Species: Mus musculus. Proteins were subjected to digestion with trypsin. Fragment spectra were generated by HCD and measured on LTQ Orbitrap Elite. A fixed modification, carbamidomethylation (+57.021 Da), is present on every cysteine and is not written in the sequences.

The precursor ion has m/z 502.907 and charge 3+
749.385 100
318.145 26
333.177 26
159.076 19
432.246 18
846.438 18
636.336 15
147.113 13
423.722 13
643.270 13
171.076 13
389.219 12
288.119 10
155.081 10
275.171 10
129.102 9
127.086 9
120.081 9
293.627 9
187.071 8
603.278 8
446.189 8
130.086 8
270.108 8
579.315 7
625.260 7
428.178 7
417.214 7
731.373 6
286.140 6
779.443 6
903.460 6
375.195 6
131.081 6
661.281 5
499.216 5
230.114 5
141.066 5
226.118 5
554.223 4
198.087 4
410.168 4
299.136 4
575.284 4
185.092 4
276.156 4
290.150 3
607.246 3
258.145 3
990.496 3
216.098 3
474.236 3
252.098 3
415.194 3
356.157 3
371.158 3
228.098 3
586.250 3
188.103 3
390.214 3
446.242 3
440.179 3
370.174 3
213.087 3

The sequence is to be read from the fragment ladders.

A precursor at m/z 502.907 with charge 3+ means a neutral mass of 1505.699 Da.

With water plus a proton (19.018) as the starting point, the y ladder from the C-terminus reads:
y1 147.113: +128.095 = K
y2 276.156: +129.043 = E
y3 333.177: +57.021 = G
y4 432.246: +99.069 = V
y5 579.315: +147.069 = F
y6 636.336: +57.021 = G
y7 749.385: +113.049 = P(+15.99)
y8 846.438: +97.053 = P
y9 903.460: +57.022 = G
y10 990.496: +87.036 = S
From the last y ion to the intact peptide (MH+): 516.21 = a stretch of undetermined residues

b ions, from the N-terminus, starting at a proton (1.007):
b2 159.076: +158.069 = a gap that could be A + S, or G + T
b3 288.119: +129.043 = E
b5 446.189: +158.070 = a gap that could be A + S, or G + T
b 661.281: +215.092 = a gap that could be N + T, or Q + S

b 446.189 plus y 990.496 differs from the neutral mass plus two protons by 71.03 = A

These singly charged ions give only part of the sequence: [158.069]E[158.070]ASGPP(ox)GFVGEK.

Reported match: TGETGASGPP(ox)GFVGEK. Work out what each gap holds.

TG accounts for the 158.069 gap (calc. 158.069).
TG accounts for the 158.070 gap (calc. 158.069).
The peptide's calculated mass is 1505.700 Da.

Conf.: good
Labelled peaks:
120.081  immonium F
127.086  int GP-CO
129.102  y(1)-H2O
130.086  y(1)-NH3
131.081  a(2)
141.066  b(2)-H2O
147.113  y(1)
155.081  int GP
159.076  b(2)
171.076  int P(ox)G
187.071  int GE
198.087  int GAS-H2O
216.098  int GAS
230.114  int TGA
258.145  y(2)-H2O
270.108  b(3)-H2O
276.156  y(2)
286.140  int VGE
288.119  b(3)
318.145  int P(ox)GF
333.177  y(3)
371.158  b(4)-H2O
375.195  y(7)++
417.214  int P(ox)GFV
423.722  y(8)++
428.178  b(5)-H2O
432.246  y(4)
446.189  b(5)
474.236  int P(ox)GFVG
499.216  b(6)-H2O
579.315  y(5)
586.250  b(7)-H2O
603.278  int P(ox)GFVGE
636.336  y(6)
643.270  b(8)-H2O
661.281  b(8)
731.373  y(7)-H2O
749.385  y(7)
846.438  y(8)
903.460  y(9)
990.496  y(10)